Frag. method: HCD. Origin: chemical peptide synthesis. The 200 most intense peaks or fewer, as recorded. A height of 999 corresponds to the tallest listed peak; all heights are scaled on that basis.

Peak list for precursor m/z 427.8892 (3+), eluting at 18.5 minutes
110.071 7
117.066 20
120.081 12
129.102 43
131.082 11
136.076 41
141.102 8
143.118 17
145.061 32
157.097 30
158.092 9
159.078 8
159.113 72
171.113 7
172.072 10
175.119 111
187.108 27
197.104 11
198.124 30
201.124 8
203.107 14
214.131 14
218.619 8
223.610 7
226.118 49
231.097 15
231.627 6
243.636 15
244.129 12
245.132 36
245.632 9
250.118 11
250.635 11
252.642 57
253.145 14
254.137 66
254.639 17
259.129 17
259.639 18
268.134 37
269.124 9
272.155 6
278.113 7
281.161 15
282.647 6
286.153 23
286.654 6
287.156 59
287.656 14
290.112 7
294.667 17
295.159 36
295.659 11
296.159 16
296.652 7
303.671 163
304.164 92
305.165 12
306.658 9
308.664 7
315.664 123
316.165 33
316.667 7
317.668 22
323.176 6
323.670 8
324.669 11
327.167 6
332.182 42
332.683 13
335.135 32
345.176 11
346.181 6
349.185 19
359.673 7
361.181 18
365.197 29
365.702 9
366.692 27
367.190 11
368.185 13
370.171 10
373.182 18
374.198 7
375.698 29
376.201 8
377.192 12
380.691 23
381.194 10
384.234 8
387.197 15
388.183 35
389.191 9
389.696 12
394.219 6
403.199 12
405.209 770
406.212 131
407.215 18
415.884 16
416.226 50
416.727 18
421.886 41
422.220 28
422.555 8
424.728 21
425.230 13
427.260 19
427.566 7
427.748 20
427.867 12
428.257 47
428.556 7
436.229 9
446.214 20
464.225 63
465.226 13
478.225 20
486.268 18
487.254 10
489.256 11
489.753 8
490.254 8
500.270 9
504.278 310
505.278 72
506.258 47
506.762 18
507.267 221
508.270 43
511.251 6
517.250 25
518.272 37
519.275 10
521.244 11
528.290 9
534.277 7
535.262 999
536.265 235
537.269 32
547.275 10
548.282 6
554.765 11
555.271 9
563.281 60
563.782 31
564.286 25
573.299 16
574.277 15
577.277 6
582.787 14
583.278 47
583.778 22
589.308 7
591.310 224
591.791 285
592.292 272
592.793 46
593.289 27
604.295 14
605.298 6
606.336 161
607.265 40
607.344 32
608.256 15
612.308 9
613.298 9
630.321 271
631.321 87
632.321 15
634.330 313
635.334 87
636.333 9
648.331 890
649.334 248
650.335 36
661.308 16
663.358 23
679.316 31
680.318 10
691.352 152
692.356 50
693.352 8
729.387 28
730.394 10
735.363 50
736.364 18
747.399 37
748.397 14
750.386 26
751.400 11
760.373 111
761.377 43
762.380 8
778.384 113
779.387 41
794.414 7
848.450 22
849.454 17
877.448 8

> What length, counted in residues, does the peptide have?
It contains 12 residues.

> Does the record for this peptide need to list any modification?
No, none to report.

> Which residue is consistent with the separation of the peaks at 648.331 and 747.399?
The distance between the peaks is 99.068, which fits the residue mass of valine (V), 99.068.

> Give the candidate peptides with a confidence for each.
GRYSAVGSVTER
Confidence in the match: 0.99

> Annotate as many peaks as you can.
175.119 is y(1); 304.164 is y(2); 405.209 is y(3); 203.107 is y(3)(2+); 504.278 is y(4); 252.642 is y(4)(2+); 591.310 is y(5); 648.331 is y(6); 324.669 is y(6)(2+); 747.399 is y(7); 214.131 is b(2); 377.192 is b(3); 464.225 is b(4); 535.262 is b(5); 268.134 is b(5)(2+); 634.330 is b(6); 317.668 is b(6)(2+); 691.352 is b(7); 778.384 is b(8); 389.696 is b(8)(2+); 877.448 is b(9); 158.092 is y(1)-17; 286.153 is y(2)-18; 387.197 is y(3)-18; 388.183 is y(3)-17; 486.268 is y(4)-18; 487.254 is y(4)-17; 243.636 is y(4)-18(2+); 244.129 is y(4)-17(2+); 573.299 is y(5)-18; 287.156 is y(5)-18(2+); 630.321 is y(6)-18; 315.664 is y(6)-18(2+); 729.387 is y(7)-18; 365.197 is y(7)-18(2+); 197.104 is b(2)-17; 446.214 is b(4)-18; 223.610 is b(4)-18(2+); 517.250 is b(5)-18; 259.129 is b(5)-18(2+); 308.664 is b(6)-18(2+); 760.373 is b(8)-18; 380.691 is b(8)-18(2+); 436.229 is a(4); 507.267 is a(5); 606.336 is a(6); 663.358 is a(7); 750.386 is a(8); 849.454 is a(9); 421.886 is p-18(3+); 117.066 is int GS-28; 129.102 is int VG-28; 131.082 is int SA-28; 143.118 is int AV-28; 145.061 is int GS; 157.097 is int VG; 159.078 is int SA; 159.113 is int SV-28; 171.113 is int AV; 187.108 is int SV; 201.124 is int VT; 231.097 is int TE; 345.176 is int GSVT; 136.076 is imm. Y; 253.145 is y(4)(2+) iso1; 287.656 is y(5)-18(2+) iso1; 305.165 is y(2) iso1; 316.165 is y(6)-18(2+) iso1; 316.667 is y(6)-18(2+) iso2; 365.702 is y(7)-18(2+) iso1; 381.194 is b(8)-18(2+) iso1; 406.212 is y(3) iso1; 407.215 is y(3) iso2; 422.220 is p-18(3+) iso1; 422.555 is p-18(3+) iso2; 465.226 is b(4) iso1; 505.278 is y(4) iso1; 508.270 is a(5) iso1; 536.265 is b(5) iso1; 537.269 is b(5) iso2; 607.344 is a(6) iso1; 631.321 is y(6)-18 iso1; 632.321 is y(6)-18 iso2; 635.334 is b(6) iso1; 636.333 is b(6) iso2; 649.334 is y(6) iso1; 650.335 is y(6) iso2; 692.356 is b(7) iso1; 730.394 is y(7)-18 iso1; 748.397 is y(7) iso1; 761.377 is b(8)-18 iso1; 762.380 is b(8)-18 iso2; 779.387 is b(8) iso1

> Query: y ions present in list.
y1, y2, y3, y4, y5, y6 and y7.

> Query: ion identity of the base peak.
Ion: b(5). m/z: 535.262. Corresponds to the first 5 residues (GRYSA), charge 1+.

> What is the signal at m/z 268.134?
What appears at m/z 268.134 is b(5)(2+), namely the first 5 residues (GRYSA), charge 2+.

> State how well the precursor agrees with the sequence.
A theoretical m/z of 427.8897 puts the error at -1.2 ppm.